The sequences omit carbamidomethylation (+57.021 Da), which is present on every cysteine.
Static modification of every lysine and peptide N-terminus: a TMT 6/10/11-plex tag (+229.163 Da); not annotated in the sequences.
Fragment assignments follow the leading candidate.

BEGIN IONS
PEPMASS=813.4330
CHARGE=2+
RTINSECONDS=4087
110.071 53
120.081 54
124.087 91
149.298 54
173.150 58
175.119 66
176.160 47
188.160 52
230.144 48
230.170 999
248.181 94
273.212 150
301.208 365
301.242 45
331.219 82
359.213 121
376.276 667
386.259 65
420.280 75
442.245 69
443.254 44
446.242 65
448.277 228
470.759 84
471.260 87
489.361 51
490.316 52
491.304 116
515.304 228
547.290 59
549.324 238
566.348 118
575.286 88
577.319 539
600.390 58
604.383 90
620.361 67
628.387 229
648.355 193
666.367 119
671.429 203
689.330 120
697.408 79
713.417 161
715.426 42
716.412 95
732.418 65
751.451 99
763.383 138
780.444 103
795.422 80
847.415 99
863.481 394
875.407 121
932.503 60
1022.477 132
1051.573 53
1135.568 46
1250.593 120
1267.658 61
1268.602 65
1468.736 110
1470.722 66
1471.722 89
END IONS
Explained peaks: {"y1": 376.276, "y2": 491.304, "y3": 604.383, "y4": 751.451, "y7": 1051.573, "y9": 1267.658, "b1": 359.213, "b2": 446.242, "b3": 575.286, "b5": 689.330, "b6": 875.407, "b7": 1022.477, "b8": 1135.568, "b9": 1250.593, "a1": 331.219, "a3": 547.290, "a6": 847.415, "immonium F": 120.081, "intact tag": 230.170}
Peptide matches: {"ESEGGWFIDK": "high"}
Modified residues: only the fixed ones
Calculated monoisotopic mass: 1624.8503 Da
Precursor error: +0.7 ppm
Bond coverage: 8 of 9
Source protein: Nuclear valosin-containing protein-like (Nvl, Q9DBY8)
Species: Mus musculus

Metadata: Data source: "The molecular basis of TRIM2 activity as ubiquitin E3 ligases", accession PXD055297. The study's record names Homo sapiens and Mus musculus. Sample conditions: method: TMT isobaric labelling, high pH reversed-phase fractionation, nanoLC-MS/MS DDA; fraction: fraction 10. The proteins had been digested by trypsin. Peptide fragmentation: HCD.